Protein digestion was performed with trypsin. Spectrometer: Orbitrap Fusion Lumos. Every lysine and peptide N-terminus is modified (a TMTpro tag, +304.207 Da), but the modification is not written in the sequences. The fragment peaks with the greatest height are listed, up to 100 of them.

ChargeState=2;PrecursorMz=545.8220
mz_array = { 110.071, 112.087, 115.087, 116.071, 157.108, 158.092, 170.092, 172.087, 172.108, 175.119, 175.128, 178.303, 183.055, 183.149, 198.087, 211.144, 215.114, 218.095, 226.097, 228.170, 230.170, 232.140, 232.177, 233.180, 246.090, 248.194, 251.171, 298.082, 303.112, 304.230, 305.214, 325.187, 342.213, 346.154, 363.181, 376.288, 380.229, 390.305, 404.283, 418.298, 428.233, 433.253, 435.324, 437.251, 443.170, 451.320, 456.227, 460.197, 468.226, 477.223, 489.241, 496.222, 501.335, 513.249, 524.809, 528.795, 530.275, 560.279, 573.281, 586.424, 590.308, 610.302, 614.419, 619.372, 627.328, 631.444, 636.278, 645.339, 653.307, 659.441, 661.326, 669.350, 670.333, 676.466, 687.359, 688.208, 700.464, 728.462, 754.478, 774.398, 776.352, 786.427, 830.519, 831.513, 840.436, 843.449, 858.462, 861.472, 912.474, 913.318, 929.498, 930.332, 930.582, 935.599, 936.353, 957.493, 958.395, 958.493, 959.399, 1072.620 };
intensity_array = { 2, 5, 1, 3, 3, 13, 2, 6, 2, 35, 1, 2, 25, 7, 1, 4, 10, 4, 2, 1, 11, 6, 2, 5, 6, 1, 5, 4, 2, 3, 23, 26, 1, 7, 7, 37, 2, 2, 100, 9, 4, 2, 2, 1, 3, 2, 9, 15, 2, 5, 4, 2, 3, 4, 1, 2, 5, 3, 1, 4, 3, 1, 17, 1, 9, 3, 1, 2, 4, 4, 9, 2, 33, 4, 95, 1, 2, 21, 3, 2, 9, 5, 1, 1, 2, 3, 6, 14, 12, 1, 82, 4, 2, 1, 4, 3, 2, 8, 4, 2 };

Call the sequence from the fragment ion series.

Precursor neutral mass is 1089.629 Da (m/z 545.8220, charge state 2+).

The y ladder begins at 19.018 (water plus a proton) and is read from the C-terminus:
y1 175.119: +156.101 = R
y2 232.140: +57.021 = G
y3 363.181: +131.041 = M
y4 477.223: +114.042 = N
y5 590.308: +113.085 = L/I
y6 687.359: +97.051 = P
The whole peptide (MH+) lies 403.28 above the last y ion, matching V with the terminal +304.21

The b-ion series, read from the N-terminus, with a start of 1.007 (one proton):
b1 404.283: +403.276 = V with the terminal +304.21
b2 501.335: +97.052 = P
b3 614.419: +113.084 = L/I
b4 728.462: +114.043 = N
Subtracting water and the last b ion from MH+: 344.16 = a gap of unknown composition

VPINMGR, calculated mass 1089.629 Da, is the peptide that was matched. The masses do not tell L from I, so that choice is not read from the ladders.

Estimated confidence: high
Peak identities:
| m/z | ion |
|---|---|
| 175.119 | y1 |
| 232.140 | y2 |
| 363.181 | y3 |
| 477.223 | y4 |
| 590.308 | y5 |
| 687.359 | y6 |
| 404.283 | b1 |
| 501.335 | b2 |
| 614.419 | b3 |
| 728.462 | b4 |
| 157.108 | y1-H2O |
| 158.092 | y1-NH3 |
| 215.114 | y2-NH3 |
| 346.154 | y3-NH3 |
| 460.197 | y4-NH3 |
| 573.281 | y5-NH3 |
| 670.333 | y6-NH3 |
| 376.288 | a1 |
| 586.424 | a3 |
| 700.464 | a4 |
| 183.149 | PI-CO internal |
| 211.144 | PI internal |
| 218.095 | NM-CO internal |
| 246.090 | NM internal |
| 303.112 | NMG internal |
| 325.187 | PIN internal |
| 456.227 | PINM internal |
| 513.249 | PINMG internal |
| 112.087 | immonium R-NH3 |
| 305.214 | whole tag |